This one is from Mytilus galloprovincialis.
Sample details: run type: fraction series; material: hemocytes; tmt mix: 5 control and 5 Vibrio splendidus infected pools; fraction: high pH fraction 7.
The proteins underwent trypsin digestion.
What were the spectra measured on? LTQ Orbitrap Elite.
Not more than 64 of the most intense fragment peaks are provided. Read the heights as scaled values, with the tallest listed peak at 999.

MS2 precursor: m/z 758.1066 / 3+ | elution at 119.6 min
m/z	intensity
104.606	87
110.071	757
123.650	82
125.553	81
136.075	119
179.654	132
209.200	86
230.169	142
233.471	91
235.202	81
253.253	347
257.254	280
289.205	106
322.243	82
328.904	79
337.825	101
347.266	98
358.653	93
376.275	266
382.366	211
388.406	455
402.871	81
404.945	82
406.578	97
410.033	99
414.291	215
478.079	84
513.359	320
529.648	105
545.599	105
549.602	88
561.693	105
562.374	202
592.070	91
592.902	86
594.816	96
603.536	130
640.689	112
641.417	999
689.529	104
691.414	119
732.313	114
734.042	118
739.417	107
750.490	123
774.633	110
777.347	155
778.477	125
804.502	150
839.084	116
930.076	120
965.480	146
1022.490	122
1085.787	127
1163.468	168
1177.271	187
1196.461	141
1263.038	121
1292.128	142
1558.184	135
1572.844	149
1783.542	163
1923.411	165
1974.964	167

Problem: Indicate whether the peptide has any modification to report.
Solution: Yes. What should be reported: a TMT 6/10/11-plex tag on the N-terminus and a TMT 6/10/11-plex tag on K16.

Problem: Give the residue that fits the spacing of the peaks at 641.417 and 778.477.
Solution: Difference 137.060, in line with histidine (H) (residue mass 137.059).

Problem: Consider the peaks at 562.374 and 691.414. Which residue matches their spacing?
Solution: Measured gap 129.040 versus residue mass 129.043: a match to glutamate (E).

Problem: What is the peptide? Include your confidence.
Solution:
1. (tmt)-ALVQHYSNNIVLESVK(tmt) [confident, 99%]

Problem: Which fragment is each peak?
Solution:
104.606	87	unknown
110.071	757	immonium H
123.650	82	unknown
125.553	81	unknown
136.075	119	immonium Y
179.654	132	unknown
209.200	86	unknown
230.169	142	tag ion
233.471	91	unknown
235.202	81	unknown
253.253	347	unknown
257.254	280	unknown
289.205	106	unknown
322.243	82	unknown
328.904	79	unknown
337.825	101	unknown
347.266	98	unknown
358.653	93	unknown
376.275	266	y_1
382.366	211	unknown
388.406	455	unknown
402.871	81	unknown
404.945	82	unknown
406.578	97	unknown
410.033	99	unknown
414.291	215	b_2
478.079	84	unknown
513.359	320	b_3
529.648	105	unknown
545.599	105	unknown
549.602	88	unknown
561.693	105	unknown
562.374	202	y_3
592.070	91	unknown
592.902	86	unknown
594.816	96	unknown
603.536	130	unknown
640.689	112	unknown
641.417	999	b_4
689.529	104	unknown
691.414	119	y_4
732.313	114	unknown
734.042	118	unknown
739.417	107	unknown
750.490	123	unknown
774.633	110	unknown
777.347	155	unknown
778.477	125	b_5
804.502	150	y_5
839.084	116	unknown
930.076	120	unknown
965.480	146	unknown
1022.490	122	unknown
1085.787	127	unknown
1163.468	168	unknown
1177.271	187	unknown
1196.461	141	unknown
1263.038	121	unknown
1292.128	142	unknown
1558.184	135	unknown
1572.844	149	unknown
1783.542	163	unknown
1923.411	165	unknown
1974.964	167	unknown

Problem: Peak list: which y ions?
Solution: y1, y3, y4 and y5.

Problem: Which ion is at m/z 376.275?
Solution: At m/z 376.275 the ion is y_1, which denotes the last residue (K), charge 1+.

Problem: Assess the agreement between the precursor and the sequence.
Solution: Theoretical m/z = 758.1070, thus error = -0.6 ppm.

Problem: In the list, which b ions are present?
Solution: b2, b3, b4 and b5.